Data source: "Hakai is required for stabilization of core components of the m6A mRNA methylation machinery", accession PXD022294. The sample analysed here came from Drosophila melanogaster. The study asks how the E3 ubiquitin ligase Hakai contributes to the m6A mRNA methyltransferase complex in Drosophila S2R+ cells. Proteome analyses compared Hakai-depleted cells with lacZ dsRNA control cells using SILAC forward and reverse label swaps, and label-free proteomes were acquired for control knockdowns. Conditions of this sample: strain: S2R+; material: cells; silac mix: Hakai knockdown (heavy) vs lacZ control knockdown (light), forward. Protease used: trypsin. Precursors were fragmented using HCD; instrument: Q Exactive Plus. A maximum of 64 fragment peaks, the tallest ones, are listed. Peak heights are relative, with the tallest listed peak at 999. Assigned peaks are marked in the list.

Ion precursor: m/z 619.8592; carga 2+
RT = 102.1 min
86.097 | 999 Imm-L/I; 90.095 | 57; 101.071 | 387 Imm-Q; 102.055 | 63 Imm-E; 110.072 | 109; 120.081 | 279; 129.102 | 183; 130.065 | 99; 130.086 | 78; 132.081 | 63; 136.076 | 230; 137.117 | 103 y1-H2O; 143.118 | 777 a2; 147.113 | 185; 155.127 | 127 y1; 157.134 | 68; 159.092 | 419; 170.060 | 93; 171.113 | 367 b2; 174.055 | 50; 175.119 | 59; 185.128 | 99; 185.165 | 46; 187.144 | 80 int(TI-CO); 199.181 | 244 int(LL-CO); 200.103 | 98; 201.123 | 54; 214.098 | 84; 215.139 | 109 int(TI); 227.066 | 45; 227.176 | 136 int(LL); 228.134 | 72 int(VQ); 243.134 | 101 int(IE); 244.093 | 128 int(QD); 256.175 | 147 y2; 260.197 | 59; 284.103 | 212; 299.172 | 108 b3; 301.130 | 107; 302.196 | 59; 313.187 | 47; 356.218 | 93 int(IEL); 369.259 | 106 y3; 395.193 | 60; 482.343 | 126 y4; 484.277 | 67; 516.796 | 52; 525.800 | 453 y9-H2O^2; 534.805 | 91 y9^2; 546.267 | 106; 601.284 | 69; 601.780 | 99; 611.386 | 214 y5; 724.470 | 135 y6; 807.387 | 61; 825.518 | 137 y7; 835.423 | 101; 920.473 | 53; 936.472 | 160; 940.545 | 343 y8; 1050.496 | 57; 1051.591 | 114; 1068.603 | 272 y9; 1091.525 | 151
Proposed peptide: AVQDTIELLTK(+8) [99%]
Modifications: a heavy SILAC label on K11; Elemental formula: C48[13C]6H95N11[15N]2O19; Theoretical neutral mass: 1237.7009 Da; Matched intensity: 59%; Bond coverage: 9 of 10; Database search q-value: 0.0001; Stretches of unproven order: A1-V2